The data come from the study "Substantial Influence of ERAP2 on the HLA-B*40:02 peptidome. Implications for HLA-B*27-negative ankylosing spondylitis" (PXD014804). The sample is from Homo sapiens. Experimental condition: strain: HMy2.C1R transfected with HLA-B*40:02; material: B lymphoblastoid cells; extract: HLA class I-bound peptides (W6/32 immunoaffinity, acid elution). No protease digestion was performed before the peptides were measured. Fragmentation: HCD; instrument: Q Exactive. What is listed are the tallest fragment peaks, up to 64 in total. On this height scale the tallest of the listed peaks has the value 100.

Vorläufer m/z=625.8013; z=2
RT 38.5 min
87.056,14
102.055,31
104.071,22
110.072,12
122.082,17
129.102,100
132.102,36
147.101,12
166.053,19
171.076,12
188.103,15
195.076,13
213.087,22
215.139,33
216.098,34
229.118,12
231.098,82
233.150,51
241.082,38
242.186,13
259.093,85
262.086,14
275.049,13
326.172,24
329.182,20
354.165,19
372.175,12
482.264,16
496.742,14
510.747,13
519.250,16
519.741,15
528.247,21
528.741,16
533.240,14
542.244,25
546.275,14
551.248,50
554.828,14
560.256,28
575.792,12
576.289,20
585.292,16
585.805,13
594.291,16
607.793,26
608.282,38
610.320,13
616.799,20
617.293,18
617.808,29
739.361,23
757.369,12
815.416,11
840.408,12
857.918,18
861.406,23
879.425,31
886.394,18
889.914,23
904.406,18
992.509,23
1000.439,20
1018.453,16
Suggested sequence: EEIKQEM[Oxidation]NTL (99%)
Share of listed intensity explained: 57% | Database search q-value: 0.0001 | From protein: Structural maintenance of chromosomes protein 1A (SMC1A, Q14683) | Protein positions: 997-1006 | Organism: Homo sapiens | Measured neutral mass: 1249.588 Da
Peak labels:
87.056,14 [immonium N]
102.055,31 [a1+]
104.071,22 [?]
110.072,12 [?]
122.082,17 [?]
129.102,100 [?]
132.102,36 [y1+]
147.101,12 [?]
166.053,19 [?]
171.076,12 [?]
188.103,15 [int(NT-CO)]
195.076,13 [?]
213.087,22 [?]
215.139,33 [y2-H2O+]
216.098,34 [int(NT)]
229.118,12 [?]
231.098,82 [a2+]
233.150,51 [y2+]
241.082,38 [b2-H2O+]
242.186,13 [int(IK)]
259.093,85 [b2+]
262.086,14 [int(M[Oxidation]N)]
275.049,13 [?]
326.172,24 [?]
329.182,20 [y3-H2O+]
354.165,19 [b3-H2O+]
372.175,12 [b3+]
482.264,16 [b4-H2O+]
496.742,14 [?]
510.747,13 [?]
519.250,16 [?]
519.741,15 [?]
528.247,21 [?]
528.741,16 [?]
533.240,14 [int(KQEM[Oxidation])]
542.244,25 [?]
546.275,14 [?]
551.248,50 [b9-H2O++]
554.828,14 [?]
560.256,28 [b9++]
575.792,12 [?]
576.289,20 [?]
585.292,16 [?]
585.805,13 [?]
594.291,16 [?]
607.793,26 [?]
608.282,38 [?]
610.320,13 [b5-H2O+]
616.799,20 [precursor-H2O++]
617.293,18 [precursor-NH3++]
617.808,29 [?]
739.361,23 [b6-H2O+]
757.369,12 [b6+]
815.416,11 [?]
840.408,12 [b7-CH4SO+]
857.918,18 [?]
861.406,23 [y7-H2O+]
879.425,31 [y7+]
886.394,18 [b7-H2O+]
889.914,23 [?]
904.406,18 [b7+]
992.509,23 [y8+]
1000.439,20 [b8-H2O+]
1018.453,16 [b8+]